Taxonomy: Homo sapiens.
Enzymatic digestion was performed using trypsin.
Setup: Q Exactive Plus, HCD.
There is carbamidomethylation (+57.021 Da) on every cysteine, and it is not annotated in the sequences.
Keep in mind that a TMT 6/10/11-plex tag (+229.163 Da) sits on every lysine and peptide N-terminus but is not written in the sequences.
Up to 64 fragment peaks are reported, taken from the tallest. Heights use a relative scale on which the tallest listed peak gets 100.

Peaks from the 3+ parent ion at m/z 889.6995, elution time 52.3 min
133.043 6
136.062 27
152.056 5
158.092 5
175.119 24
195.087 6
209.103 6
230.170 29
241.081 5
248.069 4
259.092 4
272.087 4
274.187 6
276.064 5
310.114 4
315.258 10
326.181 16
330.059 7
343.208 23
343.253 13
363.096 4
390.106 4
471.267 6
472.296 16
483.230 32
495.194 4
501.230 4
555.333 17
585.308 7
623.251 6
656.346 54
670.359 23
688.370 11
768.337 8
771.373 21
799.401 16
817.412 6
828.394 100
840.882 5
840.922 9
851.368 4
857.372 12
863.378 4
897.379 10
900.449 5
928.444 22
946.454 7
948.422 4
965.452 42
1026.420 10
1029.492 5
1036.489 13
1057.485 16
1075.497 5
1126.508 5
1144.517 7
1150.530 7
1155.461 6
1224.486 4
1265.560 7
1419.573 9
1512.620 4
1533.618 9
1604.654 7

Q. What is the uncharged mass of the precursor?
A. 2666.077 Da; that is (m/z − 1.00728) times 3.

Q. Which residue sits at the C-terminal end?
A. Arginine, i.e. R.

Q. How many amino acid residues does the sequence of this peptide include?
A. The peptide is 21 residues long.

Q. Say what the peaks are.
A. y1 +R 175.119, y3 +PA 343.208, y4 +Q 471.267, y5 +N 585.308, y6 +A 656.346, y7 +D 771.373, y8 +G 828.394, y9 +H 965.452, y9++ 483.230, y10 +A 1036.489, y11 +N 1150.530, y12 +D 1265.560, y14 +SC 1512.620, b1 +I 343.253, b2 +E 472.296, b4 +T(ph)D 768.337, b5 +E 897.379, b6 +E 1026.420, b7 +E 1155.461, y1-NH3 158.092, y3-NH3 326.181, y9-NH3 948.422, b3-H3PO4 555.333, b4-H3PO4 670.359, b5-H3PO4 799.401, b6-H3PO4 928.444, b7-H3PO4 1057.485, b8-H3PO4 1144.517, b8-H2O 1224.486, b10-H3PO4 1419.573, b11-H3PO4 1533.618, b12-H3PO4 1604.654, a1 315.258, int(HG) 195.087, int(AH) 209.103, int(EE-H2O) 241.081, int(SC) 248.069, int(EE) 259.092, int(CD) 276.064, int(HGD) 310.114, int(SCD) 363.096, int(CDN) 390.106, imm(C(cam)) 133.043, cleaved tag 230.170

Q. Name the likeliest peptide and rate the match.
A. IET(ph)DEEESCDNAHGDANQPAR, near certain